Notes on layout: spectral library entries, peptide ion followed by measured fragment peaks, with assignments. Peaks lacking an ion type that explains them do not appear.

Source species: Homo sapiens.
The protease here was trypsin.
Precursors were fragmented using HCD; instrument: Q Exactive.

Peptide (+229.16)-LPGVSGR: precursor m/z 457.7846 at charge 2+
112.087 / 67 (R-NH3 immonium)
155.081 / 125 (PG internal)
158.092 / 224 (y1-NH3)
175.119 / 397 (y1)
215.114 / 66 (y2-NH3)
230.170 / 999 (intact tag)
232.140 / 38 (y2)
254.150 / 154 (PGV internal)
286.661 / 36 (y6 2+)
302.146 / 105 (y3-NH3)
315.260 / 361 (a1)
319.173 / 41 (y3)
341.182 / 60 (PGVS internal)
343.255 / 482 (b1)
398.204 / 30 (PGVSG internal)
418.242 / 28 (y4)
448.780 / 41 (p-H2O 2+)
475.263 / 58 (y5)
497.329 / 269 (b3)
554.306 / 64 (y6-H2O)
555.289 / 155 (y6-NH3)
568.403 / 102 (a4)
572.316 / 859 (y6)
596.398 / 132 (b4)
683.431 / 38 (b5)
740.455 / 38 (b6)
Reliability: 0.99